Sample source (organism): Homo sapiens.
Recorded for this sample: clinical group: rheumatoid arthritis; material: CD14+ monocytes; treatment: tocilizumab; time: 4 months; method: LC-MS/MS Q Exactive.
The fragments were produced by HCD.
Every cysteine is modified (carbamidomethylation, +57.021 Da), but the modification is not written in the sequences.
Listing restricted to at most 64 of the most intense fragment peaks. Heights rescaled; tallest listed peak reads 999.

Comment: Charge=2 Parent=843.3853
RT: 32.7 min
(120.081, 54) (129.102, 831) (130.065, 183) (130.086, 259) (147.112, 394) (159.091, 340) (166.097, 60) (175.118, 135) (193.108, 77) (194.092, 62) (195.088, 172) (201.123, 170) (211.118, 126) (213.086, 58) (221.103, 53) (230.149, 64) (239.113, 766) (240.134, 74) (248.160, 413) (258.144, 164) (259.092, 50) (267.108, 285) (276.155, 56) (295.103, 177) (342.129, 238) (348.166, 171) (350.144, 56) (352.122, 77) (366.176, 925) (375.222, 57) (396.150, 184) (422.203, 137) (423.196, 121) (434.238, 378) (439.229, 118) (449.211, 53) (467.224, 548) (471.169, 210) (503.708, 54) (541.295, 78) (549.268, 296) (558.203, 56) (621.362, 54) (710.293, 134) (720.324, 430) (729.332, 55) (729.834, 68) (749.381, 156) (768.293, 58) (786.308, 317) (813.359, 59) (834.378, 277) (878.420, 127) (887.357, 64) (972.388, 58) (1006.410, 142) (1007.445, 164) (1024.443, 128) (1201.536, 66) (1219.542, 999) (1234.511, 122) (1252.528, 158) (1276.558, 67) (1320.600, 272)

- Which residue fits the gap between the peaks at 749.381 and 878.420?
  For a gap of 129.039, the match is glutamate (E), with residue mass 129.043.

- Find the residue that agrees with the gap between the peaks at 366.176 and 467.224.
  Gap 101.048: threonine (T), residue mass 101.048.

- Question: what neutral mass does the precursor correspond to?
  1684.756 Da, the result of (m/z minus 1.00728) times 2.

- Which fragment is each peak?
  129.102: y(1)-H2O
130.086: y(1)-NH3
147.112: y(1)
159.091: immonium W
201.123: a(2)
211.118: HT-CO internal
213.086: PD internal
221.103: HT-H2O internal
230.149: y(2)-H2O
239.113: HT internal
248.160: y(2)
259.092: EE internal
267.108: EH internal
342.129: PDE internal
348.166: b(3)-H2O
366.176: b(3)
434.238: y(3)
439.229: a(4)
449.211: b(4)-H2O
467.224: b(4)
471.169: PDEE internal
503.708: b(9)-H2O++
549.268: y(4)
558.203: PDEES internal
720.324: y(12)-H2O++
729.332: y(12)++
729.834: y(12)++ isotope
749.381: y(6)
834.378: parent-H2O++
878.420: y(7)
1006.410: b(9)-H2O
1201.536: y(10)-H2O
1219.542: y(10)
1234.511: b(11)-H2O
1252.528: b(11)
1320.600: y(11)

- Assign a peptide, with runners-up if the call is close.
    VEHTPDEESIDWTK (firm, 99%)